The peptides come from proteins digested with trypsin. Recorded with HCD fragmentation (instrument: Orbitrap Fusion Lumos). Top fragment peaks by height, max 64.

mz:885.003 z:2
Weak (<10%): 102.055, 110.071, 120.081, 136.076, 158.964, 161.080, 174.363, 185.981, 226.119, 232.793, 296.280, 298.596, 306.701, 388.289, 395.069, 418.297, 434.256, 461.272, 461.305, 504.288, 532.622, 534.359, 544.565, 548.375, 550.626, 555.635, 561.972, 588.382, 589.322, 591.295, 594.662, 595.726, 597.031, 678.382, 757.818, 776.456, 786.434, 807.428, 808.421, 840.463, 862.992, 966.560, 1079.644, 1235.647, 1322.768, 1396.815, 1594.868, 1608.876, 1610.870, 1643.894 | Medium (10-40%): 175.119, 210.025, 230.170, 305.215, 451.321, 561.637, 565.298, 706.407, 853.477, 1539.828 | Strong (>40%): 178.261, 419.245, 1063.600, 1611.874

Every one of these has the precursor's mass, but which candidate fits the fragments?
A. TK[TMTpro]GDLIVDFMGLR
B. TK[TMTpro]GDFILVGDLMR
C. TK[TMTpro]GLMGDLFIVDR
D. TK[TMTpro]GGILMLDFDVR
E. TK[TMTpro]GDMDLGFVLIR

B, namely TK[TMTpro]GDFILVGDLMR.

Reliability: near certain, 99%
Peak identities: 120.08: immonium F | 175.12: y1+ | 305.22: intact tag | 419.25: y3+ | 534.36: b2+ | 591.30: y5+ | 706.41: b4+ | 853.48: b5+ | 966.56: b6+ | 1063.60: y9+ | 1079.64: b7+ | 1235.65: y11+